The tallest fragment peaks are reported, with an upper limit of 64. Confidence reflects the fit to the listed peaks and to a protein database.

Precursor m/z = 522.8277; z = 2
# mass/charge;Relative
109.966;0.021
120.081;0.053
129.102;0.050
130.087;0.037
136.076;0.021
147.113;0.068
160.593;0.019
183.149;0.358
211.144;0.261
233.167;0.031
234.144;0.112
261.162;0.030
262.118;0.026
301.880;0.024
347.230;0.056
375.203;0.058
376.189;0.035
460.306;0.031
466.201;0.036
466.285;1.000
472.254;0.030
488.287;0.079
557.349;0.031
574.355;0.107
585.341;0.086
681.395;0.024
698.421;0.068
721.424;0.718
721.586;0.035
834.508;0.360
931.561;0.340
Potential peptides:
#1 IPIFNLLSK (confidence 99%)
Modifications: none; Formula: C51H85N11O12; Precursor mass error: +2.8 ppm; Share of listed intensity explained: 93%; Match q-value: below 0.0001; Neutral mass: 1043.641 Da; Order taken from the database: none
Ions assigned: [(120.081, "imm(F)"), (129.102, "y1-H2O"), (130.087, "y1-NH3"), (147.113, "y1"), (183.149, "a2"), (211.144, "b2"), (234.144, "y2"), (262.118, "FN internal"), (347.230, "y3"), (375.203, "IFN internal"), (466.285, "y8++"), (472.254, "PIFN internal"), (488.287, "IFNL internal"), (574.355, "y5"), (585.341, "b5"), (681.395, "b6-NH3"), (698.421, "b6"), (721.424, "y6"), (834.508, "y7"), (931.561, "y8")]

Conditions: The study's record names Cellulophaga lytica and Pseudosulfitobacter pseudonitzschiae. Conditions of this sample: material: cells from agar colonies; medium: RMAR agar (1.2% agar). The enzyme used for digestion was trypsin. Fragmentation: HCD; instrument: Orbitrap Exploris 480.